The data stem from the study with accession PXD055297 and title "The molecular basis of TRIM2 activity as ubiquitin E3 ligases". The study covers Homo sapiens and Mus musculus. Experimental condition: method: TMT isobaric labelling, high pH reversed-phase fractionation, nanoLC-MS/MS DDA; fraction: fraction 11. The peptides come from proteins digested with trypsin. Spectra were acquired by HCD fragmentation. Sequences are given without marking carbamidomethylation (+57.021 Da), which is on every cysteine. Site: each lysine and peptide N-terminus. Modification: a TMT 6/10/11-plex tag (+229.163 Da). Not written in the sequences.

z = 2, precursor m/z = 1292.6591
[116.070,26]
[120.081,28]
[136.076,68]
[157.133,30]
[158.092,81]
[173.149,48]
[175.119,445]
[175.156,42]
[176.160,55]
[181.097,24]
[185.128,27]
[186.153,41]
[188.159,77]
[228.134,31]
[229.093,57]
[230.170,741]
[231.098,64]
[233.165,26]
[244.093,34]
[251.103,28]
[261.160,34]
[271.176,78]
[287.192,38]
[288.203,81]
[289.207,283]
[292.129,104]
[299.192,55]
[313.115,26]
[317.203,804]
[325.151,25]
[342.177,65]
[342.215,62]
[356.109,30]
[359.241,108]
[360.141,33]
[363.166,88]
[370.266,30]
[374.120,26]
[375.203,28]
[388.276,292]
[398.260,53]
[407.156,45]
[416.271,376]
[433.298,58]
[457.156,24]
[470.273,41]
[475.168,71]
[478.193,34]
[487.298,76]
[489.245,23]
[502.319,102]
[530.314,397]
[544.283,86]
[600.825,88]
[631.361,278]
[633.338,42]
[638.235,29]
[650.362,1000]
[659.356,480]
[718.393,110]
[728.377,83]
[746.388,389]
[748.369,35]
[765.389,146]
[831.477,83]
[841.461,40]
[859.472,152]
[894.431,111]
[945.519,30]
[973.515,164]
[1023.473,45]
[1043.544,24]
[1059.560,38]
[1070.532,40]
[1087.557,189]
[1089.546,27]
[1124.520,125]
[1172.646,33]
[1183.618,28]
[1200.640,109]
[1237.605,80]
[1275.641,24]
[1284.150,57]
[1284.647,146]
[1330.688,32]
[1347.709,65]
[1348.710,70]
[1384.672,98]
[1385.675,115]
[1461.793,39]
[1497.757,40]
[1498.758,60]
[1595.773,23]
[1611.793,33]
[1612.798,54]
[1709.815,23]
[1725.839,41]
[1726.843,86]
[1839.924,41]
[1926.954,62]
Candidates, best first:
  SVNESLNNLFITEEDYQALR (confident, 99%)
Mods: only the fixed ones; Mass error: +0.7 ppm; Explained intensity: 89%; Backbone bonds with an ion: 19 of 19; Measured neutral mass: 2583.304 Da; Order not fixed by the main ion series: none
Peak annotations:
ion	m/z
imm. F	120.081
imm. Y	136.076
internal-AL-CO	157.133
y1-NH3+	158.092
y1+	175.119
internal-AL	185.128
internal-LN	228.134
internal-NN	229.093
cleaved tag	230.170
internal-TE	231.098
internal-LF-CO	233.165
internal-NE	244.093
internal-LF	261.160
y2-NH3+	271.176
y2+	288.203
a1+	289.207
internal-YQ	292.129
b1+	317.203
internal-LNN	342.177
y3-NH3+	342.215
internal-EED-H2O	356.109
y3+	359.241
internal-TEE	360.141
internal-YQA	363.166
internal-EED	374.120
internal-NLF	375.203
a2+	388.276
b2-H2O+	398.260
internal-DYQ	407.156
b2+	416.271
y4-NH3+	470.273
internal-TEED	475.168
internal-DYQA	478.193
y4+	487.298
internal-NNLF	489.245
a3+	502.319
b3+	530.314
a4+	631.361
y5-NH3+	633.338
y5+	650.362
b4+	659.356
a5+	718.393
b5-H2O+	728.377
b5+	746.388
y6-NH3+	748.369
y6+	765.389
a6+	831.477
b6-H2O+	841.461
b6+	859.472
y7+	894.431
a7+	945.519
b7+	973.515
y8+	1023.473
a8+	1059.560
b8-NH3+	1070.532
b8+	1087.557
y9+	1124.520
a9+	1172.646
b9-NH3+	1183.618
b9+	1200.640
y10+	1237.605
precursor-NH3++	1284.150
precursor-NH3++ isotope	1284.647
b10-NH3+	1330.688
b10+	1347.709
b10+ isotope	1348.710
y11+	1384.672
y11+ isotope	1385.675
y12+	1497.757
y12+ isotope	1498.758
y13+	1611.793
y13+ isotope	1612.798
y14+	1725.839